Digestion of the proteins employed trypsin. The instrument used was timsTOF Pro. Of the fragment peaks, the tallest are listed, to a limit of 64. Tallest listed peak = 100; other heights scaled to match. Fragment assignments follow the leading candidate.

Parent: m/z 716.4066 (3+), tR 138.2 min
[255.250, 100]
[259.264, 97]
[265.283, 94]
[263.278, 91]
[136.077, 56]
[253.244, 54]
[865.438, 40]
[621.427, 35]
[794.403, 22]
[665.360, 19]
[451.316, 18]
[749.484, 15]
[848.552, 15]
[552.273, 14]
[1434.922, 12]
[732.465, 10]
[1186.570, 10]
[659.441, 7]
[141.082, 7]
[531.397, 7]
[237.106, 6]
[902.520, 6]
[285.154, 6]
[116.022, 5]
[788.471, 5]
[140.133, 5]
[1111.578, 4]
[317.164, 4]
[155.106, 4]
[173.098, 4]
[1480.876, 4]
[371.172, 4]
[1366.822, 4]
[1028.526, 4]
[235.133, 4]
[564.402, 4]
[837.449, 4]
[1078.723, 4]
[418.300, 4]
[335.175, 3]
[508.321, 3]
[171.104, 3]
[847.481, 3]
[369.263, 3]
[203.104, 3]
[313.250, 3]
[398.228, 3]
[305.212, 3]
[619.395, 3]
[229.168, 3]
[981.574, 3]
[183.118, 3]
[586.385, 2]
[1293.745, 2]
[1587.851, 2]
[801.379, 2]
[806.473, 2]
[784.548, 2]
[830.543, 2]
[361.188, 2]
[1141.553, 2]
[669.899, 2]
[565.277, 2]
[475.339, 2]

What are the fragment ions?
136.08 = Y immonium, 285.15 = int VQG, 305.21 = whole tag, 451.32 = y1, 552.27 = b2, 564.40 = y2, 621.43 = y3, 665.36 = b3, 749.48 = y4, 794.40 = b4, 837.45 = a5, 848.55 = y5, 865.44 = b5, 1186.57 = b8

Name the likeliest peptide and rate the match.
* (+304.21)-SC(+57.02)LEAYTGIVQGLK(+304.21) [99%]

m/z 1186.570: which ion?
m/z 1186.570 = b8; the first 8 residues (SCLEAYTG), charge 1+.

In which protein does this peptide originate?
Importin subunit beta-1 (I79_005692, G3H5V0), residues 1389 to 1402; number of other genes with the same peptide: 2.

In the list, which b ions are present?
b2, b3, b4, b5 and b8.